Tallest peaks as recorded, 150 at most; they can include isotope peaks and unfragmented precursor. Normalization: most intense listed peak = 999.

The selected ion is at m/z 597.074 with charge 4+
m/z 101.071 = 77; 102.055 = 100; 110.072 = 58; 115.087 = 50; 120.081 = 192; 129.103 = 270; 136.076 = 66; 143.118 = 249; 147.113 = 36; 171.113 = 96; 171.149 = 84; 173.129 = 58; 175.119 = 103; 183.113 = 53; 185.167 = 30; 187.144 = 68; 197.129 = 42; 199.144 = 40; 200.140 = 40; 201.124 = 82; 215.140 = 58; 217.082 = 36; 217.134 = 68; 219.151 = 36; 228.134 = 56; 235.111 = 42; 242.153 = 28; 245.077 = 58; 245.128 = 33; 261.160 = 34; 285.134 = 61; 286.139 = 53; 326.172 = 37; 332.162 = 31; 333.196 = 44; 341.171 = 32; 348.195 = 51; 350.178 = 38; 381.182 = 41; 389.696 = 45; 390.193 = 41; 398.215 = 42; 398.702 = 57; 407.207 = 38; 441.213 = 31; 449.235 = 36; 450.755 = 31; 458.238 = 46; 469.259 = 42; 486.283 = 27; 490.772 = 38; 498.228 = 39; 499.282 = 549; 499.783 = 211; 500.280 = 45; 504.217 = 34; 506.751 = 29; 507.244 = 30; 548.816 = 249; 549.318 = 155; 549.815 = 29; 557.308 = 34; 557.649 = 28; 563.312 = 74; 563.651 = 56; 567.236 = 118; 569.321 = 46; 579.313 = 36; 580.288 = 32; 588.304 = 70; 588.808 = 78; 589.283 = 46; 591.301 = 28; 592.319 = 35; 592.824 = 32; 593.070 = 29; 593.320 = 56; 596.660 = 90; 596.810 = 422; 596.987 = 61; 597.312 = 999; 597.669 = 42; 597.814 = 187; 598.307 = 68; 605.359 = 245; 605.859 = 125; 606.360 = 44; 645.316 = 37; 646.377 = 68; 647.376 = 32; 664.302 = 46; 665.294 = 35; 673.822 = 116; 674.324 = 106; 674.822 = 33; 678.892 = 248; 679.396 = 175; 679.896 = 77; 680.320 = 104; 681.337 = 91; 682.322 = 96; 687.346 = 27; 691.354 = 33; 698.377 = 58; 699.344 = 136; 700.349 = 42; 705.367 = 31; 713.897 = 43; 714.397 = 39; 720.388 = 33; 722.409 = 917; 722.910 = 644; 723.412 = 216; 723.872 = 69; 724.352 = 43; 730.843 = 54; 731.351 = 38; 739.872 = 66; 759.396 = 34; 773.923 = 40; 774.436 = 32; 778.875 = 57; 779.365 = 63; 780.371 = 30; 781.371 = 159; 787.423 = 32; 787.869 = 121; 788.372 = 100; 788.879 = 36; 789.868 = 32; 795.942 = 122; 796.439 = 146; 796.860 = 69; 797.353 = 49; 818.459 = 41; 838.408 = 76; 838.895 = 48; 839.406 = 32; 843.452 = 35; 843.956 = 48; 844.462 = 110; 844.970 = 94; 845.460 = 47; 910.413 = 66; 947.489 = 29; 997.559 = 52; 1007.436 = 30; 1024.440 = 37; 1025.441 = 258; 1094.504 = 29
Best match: QVKNNNPFSFLVPPKESQRR - 90%
Calculated mass: 2384.2713 Da
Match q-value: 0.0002
Neutral mass: 2384.267 Da
Fragment assignments: y12++ = 722.409; y12++ 13C = 722.910; y8++ = 499.282; y9++ = 548.816; y11++ = 678.892; y10++ = 605.359; y12++ 13C2 = 723.412; y8++ 13C = 499.783; Imm-F = 120.081; y11++ 13C = 679.396; y9++ 13C = 549.318; y13++ 13C = 796.439; y10++ 13C = 605.859; y13++ = 795.942; y14++ = 844.462; y1+ = 175.119; Imm-E = 102.055; y14++ 13C = 844.970; b6-NH3+ = 681.337; y11++ 13C2 = 679.896; a1+ = 101.071; y14+++ = 563.312; y14+++ 13C = 563.651; b2+ = 228.134; y8+ = 997.559; int(SFL) = 348.195; y8++ 13C2 = 500.280; b7-NH3++ = 389.696; y10++ 13C2 = 606.360; y12-NH3++ = 713.897; a2+ = 200.140; y12-NH3++ 13C = 714.397; y8-NH3++ = 490.772; int(PFSFL) = 592.319; y13-NH3++ = 787.423; b6-NH3++ = 341.171; y7++ = 450.755; int(PFS) = 332.162; y9++ 13C2 = 549.815; b9-NH3++ = 506.751

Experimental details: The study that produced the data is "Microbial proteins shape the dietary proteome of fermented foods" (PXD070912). Conditions of this sample: material: tempeh; extract: SDS lysate, S-Trap tryptic peptides. The proteins had been digested by trypsin. Precursors were fragmented using HCD; instrument: Orbitrap Exploris 480.